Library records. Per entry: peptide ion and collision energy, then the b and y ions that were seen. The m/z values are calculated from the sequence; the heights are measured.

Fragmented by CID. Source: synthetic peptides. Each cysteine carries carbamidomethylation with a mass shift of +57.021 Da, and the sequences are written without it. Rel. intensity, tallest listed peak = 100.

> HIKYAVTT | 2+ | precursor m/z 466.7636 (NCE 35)
221.113	18	y2
251.150	18	b2
356.711	11	b6(2+)
379.245	2	b3
398.234	100	y7(2+)
407.235	26	b7(2+)
542.309	2	b4
613.346	7	b5
682.377	25	y6
712.414	46	b6
795.461	11	y7
813.462	7	b7

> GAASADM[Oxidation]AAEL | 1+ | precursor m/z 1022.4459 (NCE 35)
403.219	2	y4
550.254	5	y5
620.234	8	b7
665.281	6	y6
691.272	14	b8
736.318	2	y7
762.309	36	b9
823.350	9	y8
891.351	100	b10
894.387	12	y9

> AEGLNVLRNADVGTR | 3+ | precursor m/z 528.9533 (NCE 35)
201.087	6	b2
258.108	2	b3
333.188	7	y3
371.193	2	b4
427.248	4	b8(2+)
432.257	8	y4
444.736	5	y8(2+)
484.270	3	b9(2+)
501.278	9	y9(2+)
519.788	5	b10(2+)
547.283	11	y5
550.812	4	y10(2+)
577.302	7	b11(2+)
584.304	2	b6
607.834	14	y11(2+)
618.321	3	y6
626.836	5	b12(2+)
664.376	2	y12(2+)
692.886	100	y13(2+)
732.363	4	y7
757.408	2	y14(2+)

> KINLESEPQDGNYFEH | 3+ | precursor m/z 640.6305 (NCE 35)
235.160	2	b4(2+)
242.186	2	b2
285.119	6	y2
299.682	2	b5(2+)
355.151	3	y5(2+)
356.229	3	b3
383.661	3	y6(2+)
407.719	3	b7(2+)
432.188	12	y3
441.175	8	y7(2+)
456.245	6	b8(2+)
469.313	10	b4
505.204	1	y8(2+)
520.275	17	b9(2+)
553.731	100	y9(2+)
577.788	23	b10(2+)
595.251	19	y4
598.356	20	b5
606.299	12	b11(2+)
618.252	14	y10(2+)
661.768	6	y11(2+)
663.320	7	b12(2+)
685.388	6	b6
709.294	10	y5
726.289	7	y12(2+)
744.852	13	b13(2+)
766.315	25	y6
782.831	6	y13(2+)
814.430	76	b7
818.386	6	b14(2+)
839.853	5	y14(2+)
881.342	33	y7
882.907	43	b15(2+)
896.395	13	y15(2+)
911.483	5	b8
1009.401	3	y8
1039.542	9	b9
1106.454	4	y9

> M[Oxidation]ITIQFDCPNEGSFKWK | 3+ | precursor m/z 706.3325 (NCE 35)
261.127	5	b2
362.174	3	b3
546.777	4	y9(2+)
603.317	2	b5
626.793	9	y10(2+)
684.306	4	y11(2+)
695.388	4	y5
752.409	2	y6
757.840	17	y12(2+)
821.870	25	y13(2+)
865.412	3	b7
878.412	27	y14(2+)
928.935	100	y15(2+)
985.942	4	b16(2+)
1092.547	2	y9
1252.578	2	y10

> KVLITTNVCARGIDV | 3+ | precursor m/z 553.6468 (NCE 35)
233.113	12	y2
341.255	2	b3
385.742	3	b7(2+)
395.697	7	y7(2+)
403.219	2	y4
435.276	12	b8(2+)
445.232	6	y8(2+)
454.339	7	b4
502.253	5	y9(2+)
515.292	13	b9(2+)
559.320	2	y5
603.301	5	y11(2+)
628.861	14	b11(2+)
630.357	9	y6
656.434	3	b6
657.372	5	b12(2+)
659.843	2	y12(2+)
713.914	88	b13(2+)
716.385	3	y13(2+)
765.919	2	y14(2+)
770.477	12	b7
771.427	100	b14(2+)
790.388	18	y7
869.545	4	b8
889.456	2	y8

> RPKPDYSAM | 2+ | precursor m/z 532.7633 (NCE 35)
221.095	11	y2
254.161	63	b2
297.672	2	b5(2+)
308.127	3	y3
379.203	7	b6(2+)
382.256	24	b3
406.186	2	y7(2+)
422.719	16	b7(2+)
454.713	2	y8(2+)
458.238	100	b8(2+)
471.191	11	y4
479.309	2	b4
594.336	32	b5
683.271	16	y6
757.399	22	b6
811.365	26	y7
844.431	16	b7
908.418	4	y8
915.468	14	b8

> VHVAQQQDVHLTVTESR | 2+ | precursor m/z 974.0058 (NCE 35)
336.203	27	b3
391.194	5	y3
407.240	10	b4
453.725	3	b8(2+)
471.754	2	y8(2+)
492.241	38	y4
535.299	14	b5
571.789	3	b10(2+)
578.801	4	y10(2+)
591.310	24	y5
642.831	2	y11(2+)
663.357	17	b6
692.357	81	y6
706.860	2	y12(2+)
728.389	4	b13(2+)
770.889	4	y13(2+)
791.416	19	b7
805.441	49	y7
806.408	42	y14(2+)
843.434	2	b15(2+)
855.942	87	y15(2+)
906.443	61	b8
924.472	19	y16(2+)
942.500	100	y8
1005.511	51	b9
1041.569	78	y9
1142.570	39	b10
1156.596	40	y10
1255.654	53	b11
1284.654	43	y11
1356.702	14	b12
1412.713	32	y12
1455.770	25	b13
1540.771	22	y13
1556.818	3	b14
1611.808	43	y14
1685.861	14	b15
1710.877	12	y15
1772.893	2	b16

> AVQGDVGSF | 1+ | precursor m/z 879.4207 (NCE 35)
299.171	4	b3
310.140	1	y3
356.193	2	b4
409.208	5	y4
471.220	24	b5
524.235	9	y5
570.288	87	b6
581.257	18	y6
627.310	36	b7
709.315	54	y7
714.342	100	b8

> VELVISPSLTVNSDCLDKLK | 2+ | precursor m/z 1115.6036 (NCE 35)
342.202	8	b3
388.292	4	y3
441.271	8	b4
503.319	2	y4
554.355	4	b5
596.306	2	y10(2+)
616.403	1	y5
641.387	3	b6
703.371	2	y12(2+)
738.440	1	b7
746.887	2	y13(2+)
776.433	19	y6
795.414	23	y14(2+)
825.472	3	b8
838.930	36	y15(2+)
891.460	5	y7
895.472	24	y16(2+)
938.556	3	b9
945.006	16	y17(2+)
978.492	8	y8
986.009	2	b18(2+)
1001.548	25	y18(2+)
1039.603	2	b10
1042.551	2	b19(2+)
1066.069	3	y19(2+)
1092.535	26	y9
1138.672	1	b11
1191.604	12	y10
1252.715	2	b12
1292.651	26	y11
1405.736	6	y12
1454.774	3	b14
1492.768	8	y13
1589.820	100	y14
1676.852	63	y15
1789.936	17	y16
1842.915	3	b17
1889.005	1	y17

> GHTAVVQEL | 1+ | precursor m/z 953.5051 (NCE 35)
296.135	1	b3
367.172	7	b4
389.203	1	y3
466.241	35	b5
488.271	3	y4
565.309	59	b6
587.340	3	y5
658.377	5	y6
693.368	44	b7
759.425	14	y7
822.410	100	b8

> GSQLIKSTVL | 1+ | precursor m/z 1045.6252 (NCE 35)
386.203	11	b4
499.287	28	b5
547.345	12	y5
627.382	5	b6
660.429	5	y6
714.414	19	b7
773.513	2	y7
815.462	17	b8
901.572	1	y8
914.531	100	b9